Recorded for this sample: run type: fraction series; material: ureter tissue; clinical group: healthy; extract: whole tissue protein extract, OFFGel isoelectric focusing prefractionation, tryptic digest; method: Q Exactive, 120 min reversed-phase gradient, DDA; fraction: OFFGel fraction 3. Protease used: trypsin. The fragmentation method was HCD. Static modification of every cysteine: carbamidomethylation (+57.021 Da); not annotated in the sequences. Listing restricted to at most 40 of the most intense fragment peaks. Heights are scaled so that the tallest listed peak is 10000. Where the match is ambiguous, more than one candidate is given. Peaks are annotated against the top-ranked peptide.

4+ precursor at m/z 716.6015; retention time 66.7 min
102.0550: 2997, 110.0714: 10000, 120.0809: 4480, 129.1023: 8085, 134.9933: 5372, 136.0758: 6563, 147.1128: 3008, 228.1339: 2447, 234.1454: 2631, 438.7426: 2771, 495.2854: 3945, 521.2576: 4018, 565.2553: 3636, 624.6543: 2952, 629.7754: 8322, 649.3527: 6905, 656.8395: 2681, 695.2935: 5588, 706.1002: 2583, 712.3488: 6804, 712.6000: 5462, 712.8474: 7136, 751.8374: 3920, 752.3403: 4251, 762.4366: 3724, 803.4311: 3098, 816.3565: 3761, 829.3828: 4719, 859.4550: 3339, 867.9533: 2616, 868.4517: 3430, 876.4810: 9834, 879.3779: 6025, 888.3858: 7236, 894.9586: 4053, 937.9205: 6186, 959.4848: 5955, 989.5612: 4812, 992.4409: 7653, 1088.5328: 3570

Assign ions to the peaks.
y1: 147.1128
y2: 234.1454
y5: 521.2576
y6: 649.3527
y7: 762.4366
y8: 876.4810
y8 2+: 438.7426
y9: 989.5612
y9 2+: 495.2854
y15 2+: 803.4311
y16 2+: 867.9533
y17 3+: 624.6543
b7: 829.3828
b8: 992.4409
b9 2+: 565.2553
b10 2+: 629.7754
b11 2+: 695.2935
b12 2+: 751.8374
b13 2+: 816.3565
b15 2+: 888.3858
b16 2+: 937.9205
y1-H2O: 129.1023
y8-NH3: 859.4550
b15-H2O 2+: 879.3779
precursor-NH3 4+: 712.3488
int(IN): 228.1339
immonium E: 102.0550
immonium H: 110.0714
immonium Y: 136.0758
precursor-NH3 4+ isotope: 712.6000
precursor-NH3 4+ 2nd isotope: 712.8474
b12 2+ isotope: 752.3403
y16 2+ isotope: 868.4517

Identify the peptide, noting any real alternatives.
{"(+43.01)-TREGNDLYHEMIESGVINLKDATSK": "near certain"}

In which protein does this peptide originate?
ATP synthase F(1) complex subunit beta, mitochondrial (ATP5F1B, P06576), residues 240 to 264.